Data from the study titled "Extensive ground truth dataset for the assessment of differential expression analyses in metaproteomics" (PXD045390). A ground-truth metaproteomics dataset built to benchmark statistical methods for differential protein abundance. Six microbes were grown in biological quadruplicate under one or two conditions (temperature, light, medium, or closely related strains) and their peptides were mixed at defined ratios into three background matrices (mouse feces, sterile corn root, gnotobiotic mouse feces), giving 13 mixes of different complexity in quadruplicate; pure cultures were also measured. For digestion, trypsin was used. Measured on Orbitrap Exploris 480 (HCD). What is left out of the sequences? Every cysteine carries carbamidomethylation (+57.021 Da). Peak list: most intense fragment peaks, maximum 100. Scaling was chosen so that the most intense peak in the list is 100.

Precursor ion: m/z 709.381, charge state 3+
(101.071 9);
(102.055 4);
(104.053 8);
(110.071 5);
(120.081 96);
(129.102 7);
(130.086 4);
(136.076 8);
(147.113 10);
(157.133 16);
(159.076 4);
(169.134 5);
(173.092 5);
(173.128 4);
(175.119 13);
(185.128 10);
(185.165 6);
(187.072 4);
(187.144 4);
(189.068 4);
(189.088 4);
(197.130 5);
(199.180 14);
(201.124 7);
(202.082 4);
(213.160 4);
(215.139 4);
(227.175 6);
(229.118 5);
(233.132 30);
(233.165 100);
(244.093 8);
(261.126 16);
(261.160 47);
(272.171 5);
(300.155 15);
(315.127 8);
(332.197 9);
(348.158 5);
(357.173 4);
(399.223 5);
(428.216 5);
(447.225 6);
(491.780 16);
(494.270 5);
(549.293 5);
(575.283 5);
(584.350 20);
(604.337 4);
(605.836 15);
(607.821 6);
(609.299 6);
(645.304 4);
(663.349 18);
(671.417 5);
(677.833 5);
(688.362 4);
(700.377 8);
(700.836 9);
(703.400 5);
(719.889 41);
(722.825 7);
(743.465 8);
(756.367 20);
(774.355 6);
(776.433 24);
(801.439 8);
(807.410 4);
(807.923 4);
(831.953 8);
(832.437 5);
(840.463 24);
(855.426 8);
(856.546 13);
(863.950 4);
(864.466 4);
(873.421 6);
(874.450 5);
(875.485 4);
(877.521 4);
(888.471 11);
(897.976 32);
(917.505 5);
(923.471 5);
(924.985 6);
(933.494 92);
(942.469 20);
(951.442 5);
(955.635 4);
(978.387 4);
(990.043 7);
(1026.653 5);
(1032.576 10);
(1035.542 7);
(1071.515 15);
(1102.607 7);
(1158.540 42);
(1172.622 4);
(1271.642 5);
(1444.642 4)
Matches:
- FLADQILDIDGRNPQLAAR (prob. 0.99)
Modifications: none
Chemical formula: C93H152N28O29
Explained intensity: 57%
Observed mass: 2125.121 Da
Order not fixed by the main ion series: G11-A18
Ion assignments: 175.119 is y1 | 491.780 is y9++ | 549.293 is y10++ | 605.836 is y11++ | 663.349 is y12++ | 719.889 is y13++ | 776.433 is y14++ | 840.463 is y15++ | 897.976 is y16++ | 933.494 is y17++ | 990.043 is y18++ | 261.160 is b2 | 332.197 is b3 | 447.225 is b4 | 575.283 is b5 | 688.362 is b6 | 831.953 is y15-NH3++ | 924.985 is y17-NH3++ | 233.165 is a2 | 157.133 is LA-CO internal | 159.076 is AD-CO internal | 185.128 is LA internal | 187.072 is AD internal | 199.180 is IL-CO internal | 201.124 is LD-CO internal | 227.175 is IL internal | 229.118 is LD internal | 244.093 is DQ internal | 300.155 is LAD internal | 315.127 is ADQ internal | 428.216 is LADQ internal | 101.071 is imm Q | 120.081 is imm F
Likely interfering peptide: M[+15.9949]LSESVFDAFTR, 2+, precursor 709.83. Ions: 261.126 is b2 | 348.158 is b3 | 494.270 is y4 | 609.299 is y5 | 756.367 is y6 | 942.469 is y8 | 1071.515 is y9 | 1158.540 is y10